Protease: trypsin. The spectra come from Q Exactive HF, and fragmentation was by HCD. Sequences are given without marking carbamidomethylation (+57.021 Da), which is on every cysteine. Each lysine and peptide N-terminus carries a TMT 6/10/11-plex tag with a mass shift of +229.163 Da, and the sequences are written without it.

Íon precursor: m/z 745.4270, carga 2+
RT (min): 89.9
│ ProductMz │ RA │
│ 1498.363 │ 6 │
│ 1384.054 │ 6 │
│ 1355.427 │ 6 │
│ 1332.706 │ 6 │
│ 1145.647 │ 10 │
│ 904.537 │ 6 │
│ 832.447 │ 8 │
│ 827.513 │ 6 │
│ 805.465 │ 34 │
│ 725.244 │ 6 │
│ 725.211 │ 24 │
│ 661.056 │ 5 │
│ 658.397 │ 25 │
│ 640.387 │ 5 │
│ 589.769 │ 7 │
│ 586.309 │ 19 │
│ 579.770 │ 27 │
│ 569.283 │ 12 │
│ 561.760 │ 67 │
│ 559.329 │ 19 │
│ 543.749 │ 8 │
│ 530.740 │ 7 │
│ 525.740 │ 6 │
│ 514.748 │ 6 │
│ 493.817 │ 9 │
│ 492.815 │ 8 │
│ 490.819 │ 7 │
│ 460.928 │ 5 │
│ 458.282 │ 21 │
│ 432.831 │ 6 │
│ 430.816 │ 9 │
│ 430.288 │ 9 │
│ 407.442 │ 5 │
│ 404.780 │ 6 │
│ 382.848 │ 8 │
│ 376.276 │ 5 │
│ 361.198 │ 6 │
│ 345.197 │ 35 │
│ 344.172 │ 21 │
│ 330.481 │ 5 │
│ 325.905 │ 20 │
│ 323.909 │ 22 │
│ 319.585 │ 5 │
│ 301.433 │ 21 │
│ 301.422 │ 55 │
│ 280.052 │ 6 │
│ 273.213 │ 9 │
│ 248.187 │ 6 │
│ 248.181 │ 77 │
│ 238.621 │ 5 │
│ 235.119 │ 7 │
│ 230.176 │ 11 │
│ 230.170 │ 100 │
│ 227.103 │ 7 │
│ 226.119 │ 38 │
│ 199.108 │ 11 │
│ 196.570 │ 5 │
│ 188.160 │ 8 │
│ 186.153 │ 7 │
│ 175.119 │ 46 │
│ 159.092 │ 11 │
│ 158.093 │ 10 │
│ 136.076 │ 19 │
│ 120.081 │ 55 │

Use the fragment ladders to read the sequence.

With a charge of 2+, the precursor at m/z 745.4270 amounts to 1488.839 Da as a neutral molecule.

y ladder, read from the C-terminal end, beginning with water plus a proton (19.018):
y1 175.119: +156.101 = R
y2 361.198: +186.079 = W
y4 586.309: +225.111 = a gap that fits P + Q (order open)
y6 832.447: +246.138 = a gap that fits F + V (order open)
y? 1145.647: +313.200 = a stretch of undetermined residues
Step from the final y ion to the whole peptide (MH+): 344.20 = D with the terminal +229.16

With a proton (1.007) as the starting point, the b ladder from the N-terminus reads:
b1 345.197: +344.190 = D with the terminal +229.16
b2 458.282: +113.085 = L/I
b3 559.329: +101.047 = T
b4 658.397: +99.068 = V
b5 805.465: +147.068 = F
b6 904.537: +99.072 = V

Partial sequence: DLTVFV<gap 225.111>WR. L = Leu or Ile.

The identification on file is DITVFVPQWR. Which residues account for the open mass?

225.111: PQ, 225.111 by calculation
Peptide mass: 1488.829 Da (calculated).

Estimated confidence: firm
Peak labels: 175.119 [y1] | 361.198 [y2] | 586.309 [y4] | 832.447 [y6] | 1145.647 [y9] | 345.197 [b1] | 458.282 [b2] | 559.329 [b3] | 658.397 [b4] | 805.465 [b5] | 904.537 [b6] | 158.093 [y1-NH3] | 344.172 [y2-NH3] | 569.283 [y4-NH3] | 640.387 [b4-H2O] | 430.288 [a2] | 120.081 [imm(F)] | 159.092 [imm(W)] | 230.170 [cleaved tag]